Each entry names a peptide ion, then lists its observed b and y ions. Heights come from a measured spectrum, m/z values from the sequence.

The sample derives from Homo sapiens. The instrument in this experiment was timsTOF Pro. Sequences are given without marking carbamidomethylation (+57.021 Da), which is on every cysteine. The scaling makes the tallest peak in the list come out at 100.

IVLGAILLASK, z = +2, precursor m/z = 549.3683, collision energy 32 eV
305.182 | 59 <y_3>; 418.266 | 100 <y_4>; 715.471 | 91 <y_7>; 772.493 | 87 <y_8>
885.577 | 52 <y_9>

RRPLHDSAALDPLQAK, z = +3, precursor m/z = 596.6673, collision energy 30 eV
218.150 | 40 <y_2>; 346.208 | 48 <y_3>; 388.220 | 64 <b_6^2>; 459.293 | 19 <y_4>
467.254 | 71 <b_8^2>; 523.346 | 48 <b_4>; 556.345 | 55 <y_5>; 559.315 | 67 <b_10^2>
616.828 | 100 <b_11^2>; 665.355 | 52 <b_12^2>; 721.897 | 45 <b_13^2>; 775.432 | 31 <b_6>
785.926 | 56 <b_14^2>; 1013.563 | 39 <y_10>

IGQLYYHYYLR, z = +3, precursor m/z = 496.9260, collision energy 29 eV
288.203 | 92 <y_2>; 376.198 | 49 <y_5^2>; 451.266 | 34 <y_3>; 575.319 | 66 <b_5>
614.330 | 63 <y_4>; 659.833 | 100 <y_9^2>; 688.343 | 79 <y_10^2>; 751.389 | 26 <y_5>
914.452 | 45 <y_6>; 1077.515 | 39 <y_7>

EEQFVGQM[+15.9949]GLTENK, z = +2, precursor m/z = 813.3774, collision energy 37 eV
261.156 | 85 <y_2>; 387.151 | 77 <b_3>; 491.246 | 100 <y_4>; 534.219 | 53 <b_4>
633.288 | 71 <b_5>; 661.352 | 29 <y_6>; 690.309 | 67 <b_6>; 808.387 | 38 <y_7>
818.368 | 53 <b_7>; 965.403 | 67 <b_8>; 993.467 | 70 <y_9>; 1367.662 | 38 <y_12>

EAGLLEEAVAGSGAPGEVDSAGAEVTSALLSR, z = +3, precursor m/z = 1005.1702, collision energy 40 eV
375.235 | 82 <y_3>; 484.277 | 100 <b_5>; 488.319 | 46 <y_4>; 559.356 | 78 <y_5>
587.825 | 74 <y_12^2>; 646.388 | 31 <y_6>; 846.504 | 54 <y_8>; 983.504 | 35 <b_10>
1103.605 | 15 <y_11>; 1201.096 | 14 <y_26^2>; 1376.702 | 15 <y_14>

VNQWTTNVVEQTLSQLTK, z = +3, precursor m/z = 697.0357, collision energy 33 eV
248.160 | 47 <y_2>; 342.177 | 57 <b_3>; 361.245 | 56 <y_3>; 459.766 | 67 <y_8^2>
489.303 | 44 <y_4>; 524.288 | 44 <y_9^2>; 528.257 | 69 <b_4>; 573.822 | 18 <y_10^2>
576.335 | 77 <y_5>; 629.304 | 32 <b_5>; 689.419 | 59 <y_6>; 730.352 | 38 <b_6>
790.467 | 98 <y_7>; 844.395 | 55 <b_7>; 874.465 | 36 <y_15^2>; 918.525 | 47 <y_8>
938.494 | 31 <y_16^2>; 943.463 | 71 <b_8>; 1042.532 | 24 <b_9>; 1047.568 | 100 <y_9>
1146.636 | 47 <y_10>; 1171.574 | 35 <b_10>; 1299.633 | 17 <b_11>

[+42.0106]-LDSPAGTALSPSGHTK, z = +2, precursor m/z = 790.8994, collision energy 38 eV
271.129 | 34 <b_2>; 358.161 | 44 <b_3>; 385.219 | 35 <y_3>; 442.241 | 52 <y_4>
455.214 | 55 <b_4>; 526.251 | 52 <b_5>; 529.273 | 24 <y_5>; 583.272 | 17 <b_6>
626.326 | 100 <y_6>; 684.320 | 39 <b_7>; 713.358 | 71 <y_7>; 755.357 | 39 <b_8>
826.442 | 41 <y_8>; 868.441 | 32 <b_9>; 897.479 | 59 <y_9>; 998.527 | 10 <y_10>
1055.548 | 35 <y_11>; 1126.585 | 51 <y_12>; 1223.638 | 28 <y_13>; 1310.670 | 16 <y_14>
1333.638 | 47 <b_14>; 1425.697 | 35 <y_15>

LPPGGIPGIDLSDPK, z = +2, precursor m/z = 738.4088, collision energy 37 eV
244.166 | 43 <y_2>; 422.240 | 47 <b_5>; 446.225 | 33 <y_4>; 535.324 | 100 <b_6>
559.309 | 19 <y_5>; 632.377 | 34 <b_7>; 674.336 | 31 <y_6>; 689.398 | 6 <b_8>
787.420 | 19 <y_7>; 802.482 | 28 <b_9>; 844.441 | 33 <y_8>; 917.509 | 24 <b_10>
941.494 | 58 <y_9>; 1054.578 | 13 <y_10>; 1111.599 | 6 <y_11>; 1168.621 | 27 <y_12>
1232.652 | 11 <b_13>; 1265.674 | 35 <y_13>

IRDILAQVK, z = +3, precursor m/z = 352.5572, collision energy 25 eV
270.192 | 48 <b_2>; 374.240 | 59 <y_3>; 385.219 | 60 <b_3>; 445.277 | 100 <y_4>
498.303 | 64 <b_4>; 558.361 | 42 <y_5>; 611.388 | 32 <b_5>

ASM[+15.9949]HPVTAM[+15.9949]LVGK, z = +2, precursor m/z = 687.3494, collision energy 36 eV
303.203 | 40 <y_3>; 306.112 | 22 <b_3>; 416.287 | 61 <y_4>; 443.171 | 46 <b_4>
563.322 | 21 <y_5>; 634.359 | 64 <y_6>; 639.292 | 41 <b_6>; 735.407 | 43 <y_7>
740.340 | 35 <b_7>; 811.377 | 60 <b_8>; 834.475 | 60 <y_8>; 931.528 | 100 <y_9>
958.412 | 37 <b_9>; 1068.587 | 11 <y_10>; 1071.496 | 44 <b_10>; 1170.565 | 19 <b_11>

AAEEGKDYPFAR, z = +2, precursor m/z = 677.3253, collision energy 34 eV
246.156 | 32 <y_2>; 272.124 | 57 <b_3>; 393.224 | 58 <y_3>; 401.167 | 49 <b_4>
458.188 | 35 <b_5>; 490.277 | 100 <y_4>; 586.283 | 29 <b_6>; 653.341 | 80 <y_5>
701.310 | 38 <b_7>; 768.367 | 79 <y_6>; 896.462 | 84 <y_7>; 953.484 | 67 <y_8>
961.426 | 33 <b_9>; 1082.526 | 38 <y_9>; 1211.569 | 44 <y_10>

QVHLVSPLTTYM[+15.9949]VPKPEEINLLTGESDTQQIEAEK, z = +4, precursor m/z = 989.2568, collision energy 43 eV
347.193 | 62 <y_3>; 365.193 | 79 <b_3>; 476.235 | 34 <y_4>; 478.277 | 39 <b_4>
538.809 | 80 <b_10^2>; 577.346 | 66 <b_5>; 589.319 | 88 <y_5>; 620.340 | 77 <b_11^2>
664.378 | 56 <b_6>; 667.807 | 94 <y_12^2>; 693.858 | 23 <b_12^2>; 717.378 | 46 <y_6>
718.331 | 82 <y_13^2>; 743.392 | 100 <b_13^2>; 774.873 | 59 <y_14^2>; 831.415 | 30 <y_15^2>
845.436 | 54 <y_7>; 874.515 | 56 <b_8>; 946.484 | 42 <y_8>; 969.014 | 61 <b_17^2>
975.562 | 26 <b_9>; 1033.535 | 45 <b_18^2>; 1061.511 | 42 <y_9>; 1076.610 | 26 <b_10>
1090.077 | 27 <b_19^2>; 1147.099 | 29 <b_20^2>; 1148.543 | 38 <y_10>; 1203.641 | 38 <b_21^2>
1235.121 | 62 <y_22^2>; 1260.182 | 44 <b_22^2>; 1277.586 | 48 <y_11>; 1334.607 | 29 <y_12>
1435.655 | 10 <y_13>; 1555.292 | 49 <b_28^2>

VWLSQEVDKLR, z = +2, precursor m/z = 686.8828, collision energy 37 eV
286.155 | 100 <b_2>; 288.203 | 28 <y_2>; 399.239 | 57 <b_3>; 416.298 | 42 <y_3>
531.325 | 33 <y_4>; 630.393 | 49 <y_5>; 743.372 | 20 <b_6>; 759.436 | 64 <y_6>
887.495 | 41 <y_7>; 957.468 | 40 <b_8>; 974.527 | 72 <y_8>; 1087.611 | 54 <y_9>